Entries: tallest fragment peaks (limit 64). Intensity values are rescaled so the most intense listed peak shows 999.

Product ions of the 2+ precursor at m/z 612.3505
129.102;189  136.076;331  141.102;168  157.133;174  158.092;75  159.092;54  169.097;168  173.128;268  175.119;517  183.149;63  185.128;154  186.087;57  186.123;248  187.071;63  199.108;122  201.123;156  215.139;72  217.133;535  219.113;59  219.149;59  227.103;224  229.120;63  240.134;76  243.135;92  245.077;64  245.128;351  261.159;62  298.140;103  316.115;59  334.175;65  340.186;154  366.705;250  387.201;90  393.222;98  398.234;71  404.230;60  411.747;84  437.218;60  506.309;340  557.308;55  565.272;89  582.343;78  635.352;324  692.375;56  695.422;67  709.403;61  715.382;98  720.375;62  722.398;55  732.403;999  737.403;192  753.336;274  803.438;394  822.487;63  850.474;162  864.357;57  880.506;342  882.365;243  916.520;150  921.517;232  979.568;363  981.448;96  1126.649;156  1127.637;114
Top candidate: PFVGQLIFFR - confident
Elemental formula: C62H90N14O12 | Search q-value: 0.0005 | Precursor neutral mass: 1222.686 Da | Order taken from the database: G4-Q5, I7-F9
Identified fragments:
- y1 +R, 175.12
- y4 +IFF, 582.34
- y5 +L, 695.42
- y7 +GQ, 880.51
- y8 +V, 979.57
- y9 +F, 1126.65
- b2 +PF, 245.13
- y1-NH3, 158.09
- a2, 217.13

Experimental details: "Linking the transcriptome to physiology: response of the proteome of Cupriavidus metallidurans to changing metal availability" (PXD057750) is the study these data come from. Sample organism: Cupriavidus metallidurans CH34. Digestion protease: trypsin. The instrument was Orbitrap Exploris 480, and the fragmentation method was HCD.